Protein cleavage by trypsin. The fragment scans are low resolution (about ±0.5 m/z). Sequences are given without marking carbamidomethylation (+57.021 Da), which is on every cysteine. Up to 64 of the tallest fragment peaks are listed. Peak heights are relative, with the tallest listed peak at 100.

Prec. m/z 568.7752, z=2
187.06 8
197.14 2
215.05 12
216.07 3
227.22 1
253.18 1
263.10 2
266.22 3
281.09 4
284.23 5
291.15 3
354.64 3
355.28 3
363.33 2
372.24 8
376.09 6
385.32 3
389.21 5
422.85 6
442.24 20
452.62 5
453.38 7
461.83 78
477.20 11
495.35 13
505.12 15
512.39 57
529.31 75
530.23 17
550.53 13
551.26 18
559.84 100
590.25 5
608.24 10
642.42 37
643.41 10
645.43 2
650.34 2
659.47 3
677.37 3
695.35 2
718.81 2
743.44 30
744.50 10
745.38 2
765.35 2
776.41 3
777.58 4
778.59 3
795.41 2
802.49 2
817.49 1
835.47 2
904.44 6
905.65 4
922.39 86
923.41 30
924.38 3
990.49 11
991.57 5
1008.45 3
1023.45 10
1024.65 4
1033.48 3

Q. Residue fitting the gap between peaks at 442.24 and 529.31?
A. Gap 87.07: serine (S), residue mass 87.03.

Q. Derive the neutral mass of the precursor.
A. It is 1135.536 Da, since (m/z − 1.00728) × 2 gives that value.

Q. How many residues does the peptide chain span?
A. Peptide length = 11 residues.

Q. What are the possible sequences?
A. ITNISSDDSGK
Reliability: 0.98

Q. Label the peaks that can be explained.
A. 559.84 [precursor-H2O²⁺], 922.39 [y9], 461.83 [y9²⁺], 529.31 [b5], 512.39 [y10²⁺], 923.41 [y9 iso1], 442.24 [b4], 530.23 [b5 iso1], 215.05 [b2], 990.49 [b10], 608.24 [y6], 1023.45 [y10], 187.06 [a2 or y2-NH3], 904.44 [y9-H2O], 590.25 [y6-H2O], 389.21 [y4-NH3], 991.57 [b10 iso1], 1024.65 [y10 iso1], 677.37 [y7-H2O], 291.15 [y3], 695.35 [y7], 197.14 [b2-H2O]

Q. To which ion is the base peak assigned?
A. m/z 559.84 represents precursor-H2O²⁺, namely the whole peptide after loss of water.

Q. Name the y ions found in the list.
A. y3, y6, y7, y9 and y10.

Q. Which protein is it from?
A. BDNF/NT-3 growth factors receptor (NTRK2, Q16620), residues 252 to 262.